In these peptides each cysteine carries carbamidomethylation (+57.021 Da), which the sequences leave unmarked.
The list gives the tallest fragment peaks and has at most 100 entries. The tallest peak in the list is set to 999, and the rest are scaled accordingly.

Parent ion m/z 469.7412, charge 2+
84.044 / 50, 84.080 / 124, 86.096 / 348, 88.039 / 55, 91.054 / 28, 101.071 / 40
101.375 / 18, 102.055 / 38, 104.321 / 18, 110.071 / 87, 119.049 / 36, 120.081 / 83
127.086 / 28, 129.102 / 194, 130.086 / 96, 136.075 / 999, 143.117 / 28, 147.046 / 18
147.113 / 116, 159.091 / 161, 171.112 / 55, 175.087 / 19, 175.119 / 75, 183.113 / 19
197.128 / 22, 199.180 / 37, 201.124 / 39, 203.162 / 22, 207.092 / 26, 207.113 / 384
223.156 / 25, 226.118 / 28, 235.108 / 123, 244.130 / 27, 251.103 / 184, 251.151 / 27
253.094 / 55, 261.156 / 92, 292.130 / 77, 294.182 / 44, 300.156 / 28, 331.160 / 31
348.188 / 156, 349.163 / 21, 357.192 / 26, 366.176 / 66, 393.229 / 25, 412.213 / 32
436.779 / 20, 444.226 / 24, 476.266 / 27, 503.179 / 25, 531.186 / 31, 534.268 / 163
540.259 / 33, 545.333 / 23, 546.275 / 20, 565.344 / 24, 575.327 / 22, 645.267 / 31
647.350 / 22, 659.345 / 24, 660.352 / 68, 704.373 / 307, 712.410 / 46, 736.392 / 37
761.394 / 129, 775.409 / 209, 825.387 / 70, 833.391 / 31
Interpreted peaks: 136.075 (imm Y), 207.113 (a2), 86.096 (imm L/I), 704.373 (y6), 775.409 (y7), 129.102 (y1-H2O), 534.268 (y4), 159.091 (imm W), 348.188 (y3), 84.080 (imm K-NH3), 235.108 (b2), 147.113 (y1), 130.086 (y1-NH3), 261.156 (y2), 292.130 (b3), 171.112 (internal-GL), 331.160 (y3-NH3), 143.117 (internal-GL-CO), 244.130 (y2-NH3), 357.192 (internal-GLW), 444.226 (internal-GLWS), 647.350 (y5)
Putative peptide: YAGLWSNK [0.99]
Molecular formula: C44H63N11O12; Theoretical neutral mass: 937.4658 Da; Matched intensity: 66%; Bond coverage: 7 of 7; Protein match: Leucyl aminopeptidase LAP (LAP, S8GHV2); Position in protein: 670-677; Organism: Toxoplasma gondii; Order not shown by the fragments: none

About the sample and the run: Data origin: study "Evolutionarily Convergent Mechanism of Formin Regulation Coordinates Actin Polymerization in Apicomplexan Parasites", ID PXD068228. Species sampled: Toxoplasma gondii ME49. The digest was prepared with trypsin. Instrument for these spectra: Orbitrap Eclipse.